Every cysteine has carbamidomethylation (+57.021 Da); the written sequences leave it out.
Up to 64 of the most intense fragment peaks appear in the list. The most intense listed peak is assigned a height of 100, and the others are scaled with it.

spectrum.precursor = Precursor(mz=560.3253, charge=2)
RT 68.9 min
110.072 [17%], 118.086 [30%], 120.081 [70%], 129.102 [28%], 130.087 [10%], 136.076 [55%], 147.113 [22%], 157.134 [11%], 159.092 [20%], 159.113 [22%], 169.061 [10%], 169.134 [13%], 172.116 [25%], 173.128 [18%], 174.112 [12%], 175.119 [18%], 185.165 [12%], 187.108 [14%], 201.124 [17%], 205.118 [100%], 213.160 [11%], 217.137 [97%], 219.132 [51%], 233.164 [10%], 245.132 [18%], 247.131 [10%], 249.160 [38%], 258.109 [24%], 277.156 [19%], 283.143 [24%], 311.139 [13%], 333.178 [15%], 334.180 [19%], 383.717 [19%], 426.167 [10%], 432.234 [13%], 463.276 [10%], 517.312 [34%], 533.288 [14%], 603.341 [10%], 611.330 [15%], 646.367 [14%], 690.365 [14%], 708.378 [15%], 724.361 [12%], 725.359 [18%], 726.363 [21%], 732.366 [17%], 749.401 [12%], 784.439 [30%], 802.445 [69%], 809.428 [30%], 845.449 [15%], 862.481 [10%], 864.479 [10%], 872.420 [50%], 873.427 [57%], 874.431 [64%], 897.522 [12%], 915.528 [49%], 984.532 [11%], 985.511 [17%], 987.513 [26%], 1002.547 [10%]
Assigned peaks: 118.086 y1, 205.118 y2, 517.312 b5, 802.445 b8, 915.528 b9, 187.108 y2-H2O, 784.439 b8-H2O, 897.522 b9-H2O, 120.081 immonium F
Candidate: KGIAFPTSISV
Estimated confidence: 0.85
Formula: C52H86N12O15
Theoretical neutral mass: 1118.6336 Da
Error: +2.2 ppm
Cleavage: one end was not made by the enzyme
Stretches of unproven order: K1-F5, P6-S8

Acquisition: Derived from Mus musculus. The sample: material: primary myoblasts; genotype: floxed control (Tnf flox); time: 2 days differentiation; extract: nuclear protein fraction. The digestion used trypsin. The fragmentation method was HCD, and the measurements were made on Orbitrap Exploris 480.